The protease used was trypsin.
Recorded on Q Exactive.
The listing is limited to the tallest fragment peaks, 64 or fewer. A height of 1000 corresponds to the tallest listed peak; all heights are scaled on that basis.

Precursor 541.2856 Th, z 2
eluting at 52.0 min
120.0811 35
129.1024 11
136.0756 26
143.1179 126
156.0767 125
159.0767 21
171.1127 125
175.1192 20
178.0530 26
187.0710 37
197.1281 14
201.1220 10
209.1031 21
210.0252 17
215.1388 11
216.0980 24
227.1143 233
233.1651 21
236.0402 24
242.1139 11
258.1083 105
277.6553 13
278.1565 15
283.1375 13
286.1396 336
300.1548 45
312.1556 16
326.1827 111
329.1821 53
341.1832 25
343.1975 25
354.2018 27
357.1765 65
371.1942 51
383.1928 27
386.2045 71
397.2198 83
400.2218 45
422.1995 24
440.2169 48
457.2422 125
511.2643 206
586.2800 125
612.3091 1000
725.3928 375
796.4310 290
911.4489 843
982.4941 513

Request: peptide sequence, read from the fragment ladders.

For the precursor at m/z 541.2856 in charge state 2+, the neutral mass is 1080.557 Da.

y ladder (C-terminus first), start = water + proton (19.018):
y1 156.0767: +137.0589 = H
y2 227.1143: +71.0376 = A
y3 326.1827: +99.0684 = V
y4 397.2198: +71.0371 = A
y5 511.2643: +114.0445 = N
y6 612.3091: +101.0448 = T
y7 725.3928: +113.0837 = L/I
y8 796.4310: +71.0382 = A
y(n) 982.4941: +186.0631 = a mass that would fit W, or A + D, or E + G
From the end of the y ladder to the whole peptide (MH+): 99.07 = V

For the b series, read from the N-terminus and start from a proton (1.007):
b2 171.1127: +170.1054 = a mass that would fit A + V, or G + L/I
b3 286.1396: +115.0269 = D
b4 357.1765: +71.0369 = A

Given the precursor mass, the b ion at 171.1127 and the y ion at 982.4941 break bonds that are 71.04 apart: A

The spectrum matches VADALTNAVAH, whose calculated mass is 1080.556 Da. The steps do not tell L from I, so the letters chosen there are not shown by the ladders.

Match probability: 0.99
Fragment matches:
y1	156.0767
y2	227.1143
y3	326.1827
y4	397.2198
y5	511.2643
y6	612.3091
y7	725.3928
y8	796.4310
y10	982.4941
b2	171.1127
b3	286.1396
b4	357.1765
y2-H2O	209.1031
a2	143.1179
a4	329.1821
int(AD-CO)	159.0767
int(AD)	187.0710
int(LT-H2O)	197.1281
int(LT)	215.1388
int(TN)	216.0980
int(ADA)	258.1083
int(DAL)	300.1548
int(ADAL)	371.1942
int(TNAV)	386.2045
int(ALTN)	400.2218